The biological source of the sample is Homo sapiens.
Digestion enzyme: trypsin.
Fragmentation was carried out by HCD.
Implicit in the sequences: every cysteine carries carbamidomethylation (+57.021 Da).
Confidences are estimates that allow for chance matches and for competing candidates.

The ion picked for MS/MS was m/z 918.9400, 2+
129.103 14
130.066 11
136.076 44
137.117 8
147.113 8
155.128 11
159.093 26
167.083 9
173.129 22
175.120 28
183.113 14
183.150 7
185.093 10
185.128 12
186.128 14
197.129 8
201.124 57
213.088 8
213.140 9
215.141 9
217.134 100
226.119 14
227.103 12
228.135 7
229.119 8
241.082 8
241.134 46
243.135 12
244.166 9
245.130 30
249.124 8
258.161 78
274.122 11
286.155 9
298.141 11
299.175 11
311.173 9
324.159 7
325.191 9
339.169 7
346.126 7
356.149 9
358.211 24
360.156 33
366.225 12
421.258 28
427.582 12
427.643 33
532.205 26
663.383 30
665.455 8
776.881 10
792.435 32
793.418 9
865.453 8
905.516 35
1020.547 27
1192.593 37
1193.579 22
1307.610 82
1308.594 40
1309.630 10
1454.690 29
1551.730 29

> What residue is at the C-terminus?
Arginine (R)

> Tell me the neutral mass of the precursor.
1835.865 Da; that is (m/z − 1.00728) times 2.

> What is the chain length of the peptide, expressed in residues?
It has 15 residues.

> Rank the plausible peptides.
1. WVPFDGDDIQ(+0.98)LEFVR [firm, 99%]

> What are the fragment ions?
175.12 y1, 421.26 y3, 663.38 y5, 792.44 y6, 905.52 y7, 1020.55 y8, 1192.59 y10, 1307.61 y11, 1454.69 y12, 1551.73 y13, 286.16 b2, 258.16 a2, 360.16 int PFD, 532.21 int PFDGD, 159.09 W immonium

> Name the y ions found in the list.
y1, y3, y5, y6, y7, y8, y10, y11, y12 and y13.

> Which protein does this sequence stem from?
Dolichyl-diphosphooligosaccharide--protein glycosyltransferase 48 kDa subunit (DDOST, P39656), residues 345 to 359.